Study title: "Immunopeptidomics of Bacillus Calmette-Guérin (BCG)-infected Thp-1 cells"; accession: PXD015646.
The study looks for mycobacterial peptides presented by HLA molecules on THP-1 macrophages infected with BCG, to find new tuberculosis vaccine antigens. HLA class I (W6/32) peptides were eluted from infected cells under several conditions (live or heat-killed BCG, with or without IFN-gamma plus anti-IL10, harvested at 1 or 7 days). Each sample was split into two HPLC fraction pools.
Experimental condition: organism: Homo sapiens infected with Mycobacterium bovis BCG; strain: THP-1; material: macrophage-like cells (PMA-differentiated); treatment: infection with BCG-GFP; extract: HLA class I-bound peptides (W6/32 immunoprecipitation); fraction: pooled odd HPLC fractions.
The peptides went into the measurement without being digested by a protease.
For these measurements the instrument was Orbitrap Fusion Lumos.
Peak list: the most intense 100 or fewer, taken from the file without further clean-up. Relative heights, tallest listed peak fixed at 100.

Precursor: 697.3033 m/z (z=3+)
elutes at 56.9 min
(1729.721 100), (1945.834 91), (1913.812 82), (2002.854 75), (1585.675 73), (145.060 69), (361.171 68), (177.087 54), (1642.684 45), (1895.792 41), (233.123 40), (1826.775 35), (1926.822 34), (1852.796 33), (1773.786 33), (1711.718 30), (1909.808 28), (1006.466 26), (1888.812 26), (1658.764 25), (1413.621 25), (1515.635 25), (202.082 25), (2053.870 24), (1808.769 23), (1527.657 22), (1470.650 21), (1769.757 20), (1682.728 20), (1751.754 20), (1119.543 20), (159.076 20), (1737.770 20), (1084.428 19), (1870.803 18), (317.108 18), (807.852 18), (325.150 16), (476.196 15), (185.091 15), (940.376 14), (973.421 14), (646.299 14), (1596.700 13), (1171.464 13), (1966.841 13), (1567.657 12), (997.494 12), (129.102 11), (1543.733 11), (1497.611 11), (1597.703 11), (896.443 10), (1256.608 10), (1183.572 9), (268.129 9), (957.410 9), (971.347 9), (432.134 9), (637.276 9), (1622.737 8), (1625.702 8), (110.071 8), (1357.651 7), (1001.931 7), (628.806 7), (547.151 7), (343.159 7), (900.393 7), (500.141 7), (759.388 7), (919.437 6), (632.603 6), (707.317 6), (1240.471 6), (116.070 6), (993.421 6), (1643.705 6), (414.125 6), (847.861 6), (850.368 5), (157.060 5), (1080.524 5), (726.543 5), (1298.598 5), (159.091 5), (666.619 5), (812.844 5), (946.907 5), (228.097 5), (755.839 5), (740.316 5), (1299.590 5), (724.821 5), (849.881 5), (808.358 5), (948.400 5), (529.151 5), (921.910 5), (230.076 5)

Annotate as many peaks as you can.
b16+ at 1729.721, y18+ at 1945.834, b18+ at 1913.812, y19+ at 2002.854, b2+ at 145.060, y4+ at 361.171, y2+ at 177.087, b18-H2O+ at 1895.792, b17+ at 1826.775, y16+ at 1773.786, b16-H2O+ at 1711.718, y10+ at 1006.466, y17+ at 1888.812, y15+ at 1658.764, b14+ at 1515.635, b3+ at 202.082, b17-H2O+ at 1808.769, y11+ at 1119.543, y2-H2O+ at 159.076, b10+ at 1084.428, y17-H2O+ at 1870.803, b4+ at 317.108, b15++ at 807.852, y5+ at 476.196, internal PS at 185.091, y18++ at 973.421, b15-H2O+ at 1596.700, b11+ at 1171.464, y14+ at 1543.733, b14-H2O+ at 1497.611, b15-H2O+ M+1 at 1597.703, y12+ at 1256.608, b18++ at 957.410, b9+ at 971.347, b5+ at 432.134, immonium H at 110.071, y13+ at 1357.651, y19++ at 1001.931, y12++ at 628.806, y4-H2O+ at 343.159, y9+ at 919.437, b12-H2O+ at 1240.471, y19-NH3++ at 993.421, b5-H2O+ at 414.125, immonium W at 159.091, b15++ M+1 at 808.358, b18-H2O++ at 948.400, b6-H2O+ at 529.151, internal GGD at 230.076

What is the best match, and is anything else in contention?
SGGDDDWTHLSSKEVDPSTG (0.99)

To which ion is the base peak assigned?
Ion b16+ is the peak at m/z 1729.721: the first 16 residues (SGGDDDWTHLSSKEVD), charge 1+.

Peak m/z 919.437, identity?
That's y9+ at m/z 919.437, in other words the last 9 residues (SKEVDPSTG), charge 1+.

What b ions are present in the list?
b2, b3, b4, b5, b9, b10, b11, b14, b15, b16, b17 and b18.

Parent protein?
Sequestosome-1 (SQSTM1, Q13501, Homo sapiens), residues 332 to 351.